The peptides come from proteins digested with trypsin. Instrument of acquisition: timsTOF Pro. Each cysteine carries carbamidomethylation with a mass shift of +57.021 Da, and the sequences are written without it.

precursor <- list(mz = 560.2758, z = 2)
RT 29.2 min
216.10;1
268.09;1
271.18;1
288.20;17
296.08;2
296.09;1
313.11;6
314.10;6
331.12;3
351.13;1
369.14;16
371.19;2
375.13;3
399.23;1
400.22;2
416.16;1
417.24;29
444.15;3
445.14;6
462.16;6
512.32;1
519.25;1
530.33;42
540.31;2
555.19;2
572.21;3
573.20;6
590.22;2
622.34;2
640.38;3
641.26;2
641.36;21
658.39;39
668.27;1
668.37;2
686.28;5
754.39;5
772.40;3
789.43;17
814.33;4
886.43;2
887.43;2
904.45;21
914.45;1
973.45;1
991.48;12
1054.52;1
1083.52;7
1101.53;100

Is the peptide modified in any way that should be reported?
No reportable modification.

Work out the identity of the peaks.
* 288.20 = y2 +LR
* 417.24 = y3 +E
* 530.33 = y4 +I
* 658.39 = y5 +Q
* 789.43 = y6 +M
* 904.45 = y7 +D
* 991.48 = y8 +S
* 216.10 = b2 +QS
* 331.12 = b3 +D
* 462.16 = b4 +M
* 590.22 = b5 +Q
* 271.18 = y2-NH3
* 399.23 = y3-H2O
* 400.22 = y3-NH3
* 512.32 = y4-H2O
* 640.38 = y5-H2O
* 641.36 = y5-NH3
* 772.40 = y6-NH3
* 887.43 = y7-NH3
* 313.11 = b3-H2O
* 314.10 = b3-NH3
* 444.15 = b4-H2O
* 445.14 = b4-NH3
* 572.21 = b5-H2O
* 573.20 = b5-NH3
* 686.28 = b6-NH3
* 814.33 = b7-H2O
* 371.19 = int QIE
* 375.13 = int DMQ

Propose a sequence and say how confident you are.
QSDMQIELR, high

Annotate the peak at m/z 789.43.
m/z 789.43 represents y6, namely the last 6 residues (MQIELR), charge 1+.

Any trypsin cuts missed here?
The peptide contains none.